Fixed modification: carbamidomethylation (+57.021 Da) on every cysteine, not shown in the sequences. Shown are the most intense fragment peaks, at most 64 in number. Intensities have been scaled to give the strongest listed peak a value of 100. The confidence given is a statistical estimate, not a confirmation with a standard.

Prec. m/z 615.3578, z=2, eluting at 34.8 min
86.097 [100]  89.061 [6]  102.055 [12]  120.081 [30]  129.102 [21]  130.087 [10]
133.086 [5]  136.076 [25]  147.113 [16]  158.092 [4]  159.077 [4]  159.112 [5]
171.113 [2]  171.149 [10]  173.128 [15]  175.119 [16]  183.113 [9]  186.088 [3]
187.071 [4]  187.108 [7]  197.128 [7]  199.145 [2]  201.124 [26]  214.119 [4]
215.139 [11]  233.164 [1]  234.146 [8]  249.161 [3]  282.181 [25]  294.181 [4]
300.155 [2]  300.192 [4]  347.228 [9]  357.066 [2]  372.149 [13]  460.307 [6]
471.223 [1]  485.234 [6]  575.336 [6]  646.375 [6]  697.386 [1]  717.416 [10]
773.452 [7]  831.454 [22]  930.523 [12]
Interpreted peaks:
| m/z | ion |
|---|---|
| 147.113 | y1 +K |
| 234.146 | y2 +S |
| 347.228 | y3 +L |
| 460.307 | y4 +I |
| 575.336 | y5 +D |
| 646.375 | y6 +A |
| 717.416 | y7 +A |
| 831.454 | y8 +N |
| 930.523 | y9 +V |
| 201.124 | b2 +LS |
| 300.192 | b3 +V |
| 129.102 | y1-H2O |
| 130.087 | y1-NH3 |
| 183.113 | b2-H2O |
| 282.181 | b3-H2O |
| 173.128 | a2 |
| 158.092 | internal NA-CO |
| 159.077 | internal AD-CO |
| 159.112 | internal SV-CO |
| 171.149 | internal VV-CO |
| 186.088 | internal NA |
| 187.071 | internal AD |
| 187.108 | internal SV |
| 199.145 | internal VV |
| 214.119 | internal VN |
| 300.155 | internal ADI |
| 372.149 | internal NAAD |
| 86.097 | immonium L/I |
Possible sequences:
- LSVVNAADILSK (confidence 0.99)
PTMs: none
Molecular formula: C54H96N14O18
Error: -1.3 ppm
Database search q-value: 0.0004
From protein: Vesicle-fusing ATPase (LMXM_27_1070, E9AZ09)
Neutral mass: 1228.701 Da
Order not fixed by the main ion series: L1-S2

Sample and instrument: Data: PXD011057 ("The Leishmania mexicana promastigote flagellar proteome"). The specimen is from Leishmania mexicana MHOM/GT/2001/U1103. The digesting enzyme was trypsin. Mass spectrometer used: Q Exactive.